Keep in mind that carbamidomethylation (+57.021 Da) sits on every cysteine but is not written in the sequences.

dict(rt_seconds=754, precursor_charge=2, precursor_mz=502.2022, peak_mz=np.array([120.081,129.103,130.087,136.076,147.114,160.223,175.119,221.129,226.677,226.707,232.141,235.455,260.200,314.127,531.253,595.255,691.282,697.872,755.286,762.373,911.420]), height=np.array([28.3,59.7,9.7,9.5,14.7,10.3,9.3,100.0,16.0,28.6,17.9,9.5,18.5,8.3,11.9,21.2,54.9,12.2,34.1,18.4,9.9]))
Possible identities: {"TFCTM(+15.99)DGR": 0.99}
Calculated mass: 1002.3899 Da
Precursor error: -0.1 ppm
Intensity explained: 55%
Bonds covered: 4 of 7
Organism: Homo sapiens
Observed mass: 1002.390 Da
Order taken from the database: T1-F2, T4-D6
Peak annotations:
imm(F)	120.081
y1	175.119
a2	221.129
y2	232.141
y5-CH4SO	531.253
y5	595.255
y6-CH4SO	691.282
y6	755.286

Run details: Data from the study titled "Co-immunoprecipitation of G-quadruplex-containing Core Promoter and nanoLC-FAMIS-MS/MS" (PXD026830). The biological material was derived from Homo sapiens. Sample details: strain: HEK293T; material: nuclear extract; extract: pull-down with biotinylated G4-containing core promoter DNA; treatment: TMPyP4; dose: 20 µM. Digested with trypsin. Which instrument and fragmentation? Orbitrap Exploris 480 and HCD.